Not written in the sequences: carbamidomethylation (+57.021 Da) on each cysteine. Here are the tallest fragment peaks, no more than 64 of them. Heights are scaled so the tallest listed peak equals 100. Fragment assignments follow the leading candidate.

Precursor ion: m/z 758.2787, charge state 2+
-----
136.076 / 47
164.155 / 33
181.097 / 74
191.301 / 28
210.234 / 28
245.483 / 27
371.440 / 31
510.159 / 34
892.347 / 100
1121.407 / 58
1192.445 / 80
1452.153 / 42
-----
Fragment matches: 892.347 y7+ | 1121.407 y9+ +DN | 1192.445 y10+ +A | 510.159 b4+ | 136.076 Imm-Y
Peptide candidates: {"YCADNPESDECR": 0.90}
Modified residues: only the fixed ones
Calculated mass: 1514.5402 Da
Precursor mass error: +1.7 ppm
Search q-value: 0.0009
Protein's organism: Physcomitrium patens

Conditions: This one is from Physcomitrium patens. Sample details: material: protonema; treatment: high light; time: 1 h; mixed genotypes: wild type background (plastid roGFP2 sensor line) and gr1 knockout. Peptides were produced with trypsin as the protease. Fragmentation: HCD; instrument: Q Exactive.